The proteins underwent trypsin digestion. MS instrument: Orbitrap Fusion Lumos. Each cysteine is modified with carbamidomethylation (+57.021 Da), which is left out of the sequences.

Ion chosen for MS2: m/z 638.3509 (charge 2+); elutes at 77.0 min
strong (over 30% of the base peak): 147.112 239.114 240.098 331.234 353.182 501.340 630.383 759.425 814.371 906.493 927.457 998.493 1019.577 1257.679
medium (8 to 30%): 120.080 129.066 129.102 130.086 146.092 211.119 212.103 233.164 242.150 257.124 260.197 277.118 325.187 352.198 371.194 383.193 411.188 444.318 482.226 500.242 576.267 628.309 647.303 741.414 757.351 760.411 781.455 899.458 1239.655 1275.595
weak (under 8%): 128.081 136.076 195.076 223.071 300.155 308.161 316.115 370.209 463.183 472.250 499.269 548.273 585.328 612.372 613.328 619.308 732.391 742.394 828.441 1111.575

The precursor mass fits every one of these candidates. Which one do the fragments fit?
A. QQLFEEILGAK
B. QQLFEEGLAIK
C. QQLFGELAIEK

(B)
The b and y ion matches total 8 for A, 11 for B and 6 for C.

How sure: 0.99
Assignments: 906.493 y8, 1019.577 y9, 759.425 y7, 240.098 b2-NH3, 998.493 b9-H2O, 814.371 b7-H2O, 353.182 b3-NH3, 630.383 y6, 927.457 b8-H2O, 147.112 y1, 501.340 y5, 331.234 y3, 239.114 b2-H2O, 120.080 imm(F), 260.197 y2, 257.124 b2, 741.414 y7-H2O, 129.102 y1-H2O, 130.086 y1-NH3, 277.118 int. FE, 352.198 b3-H2O, 371.194 int. EGLA, 242.150 int. QL, 628.309 b5-H2O, 444.318 y4, 757.351 b6-H2O, 1111.575 b10-H2O, 316.115 int. EEG, 463.183 int. FEEG, 612.372 y6-H2O, 499.269 b4-H2O, 300.155 int. EGL, 370.209 b3, 742.394 y7-NH3